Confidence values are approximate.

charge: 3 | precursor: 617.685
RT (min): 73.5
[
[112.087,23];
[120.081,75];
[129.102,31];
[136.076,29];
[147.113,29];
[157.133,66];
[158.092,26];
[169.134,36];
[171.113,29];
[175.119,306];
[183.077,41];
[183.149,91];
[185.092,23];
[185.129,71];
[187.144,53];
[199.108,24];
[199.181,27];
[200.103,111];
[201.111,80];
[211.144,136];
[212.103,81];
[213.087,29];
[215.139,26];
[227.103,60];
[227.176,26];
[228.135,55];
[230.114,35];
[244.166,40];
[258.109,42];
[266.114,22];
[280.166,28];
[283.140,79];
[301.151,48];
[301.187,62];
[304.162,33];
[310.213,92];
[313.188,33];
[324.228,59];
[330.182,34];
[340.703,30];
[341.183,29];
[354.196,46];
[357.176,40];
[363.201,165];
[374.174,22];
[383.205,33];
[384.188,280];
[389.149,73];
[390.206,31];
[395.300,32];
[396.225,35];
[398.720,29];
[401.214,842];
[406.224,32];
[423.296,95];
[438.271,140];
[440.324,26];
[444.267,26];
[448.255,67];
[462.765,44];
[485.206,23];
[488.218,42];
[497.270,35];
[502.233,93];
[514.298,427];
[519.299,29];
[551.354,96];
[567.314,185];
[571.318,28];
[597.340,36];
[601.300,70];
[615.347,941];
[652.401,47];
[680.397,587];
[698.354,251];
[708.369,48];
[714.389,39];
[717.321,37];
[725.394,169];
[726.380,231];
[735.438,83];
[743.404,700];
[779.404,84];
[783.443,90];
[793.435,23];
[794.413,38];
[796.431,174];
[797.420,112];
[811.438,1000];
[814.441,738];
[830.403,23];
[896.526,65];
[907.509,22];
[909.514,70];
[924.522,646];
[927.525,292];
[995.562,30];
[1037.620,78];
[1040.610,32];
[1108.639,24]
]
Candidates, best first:
1. IPIVQEMILAQTLPER: 0.99
Formula: C83H143N21O24S
Calculated mass: 1850.0336 Da
Cleavages seen: 14 of 15
Interpreted peaks: 175.119 y1 | 304.162 y2 | 401.214 y3 | 201.111 y3 2+ | 514.298 y4 | 615.347 y5 | 743.404 y6 | 814.441 y7 | 927.525 y8 | 1040.610 y9 | 211.144 b2 | 324.228 b3 | 423.296 b4 | 551.354 b5 | 680.397 b6 | 811.438 b7 | 924.522 b8 | 1108.639 b10 | 158.092 y1-NH3 | 383.205 y3-H2O | 384.188 y3-NH3 | 497.270 y4-NH3 | 597.340 y5-H2O | 725.394 y6-H2O | 726.380 y6-NH3 | 363.201 y6-H2O 2+ | 796.431 y7-H2O | 797.420 y7-NH3 | 398.720 y7-H2O 2+ | 909.514 y8-H2O | 793.435 b7-H2O | 794.413 b7-NH3 | 183.149 a2 | 395.300 a4 | 652.401 a6 | 783.443 a7 | 896.526 a8 | 157.133 internal LA-CO | 185.129 internal LA | 187.144 internal TL-CO | 199.108 internal PE-CO | 199.181 internal IL-CO | 200.103 internal AQ | 212.103 internal QT-H2O | 215.139 internal TL | 227.103 internal PE | 227.176 internal IL | 228.135 internal VQ | 230.114 internal QT | 258.109 internal QE | 283.140 internal AQT-H2O | 301.151 internal AQT | 310.213 internal PIV | 313.188 internal LAQ | 357.176 internal VQE | 374.174 internal EMI | 389.149 internal QEM | 438.271 internal PIVQ | 488.218 internal VQEM | 502.233 internal QEMI | 567.314 internal PIVQE | 698.354 internal PIVQEM | 112.087 immonium R-NH3

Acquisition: The proteins were cleaved with trypsin. Peptides were fragmented with HCD and the spectra were recorded on Orbitrap Exploris 480.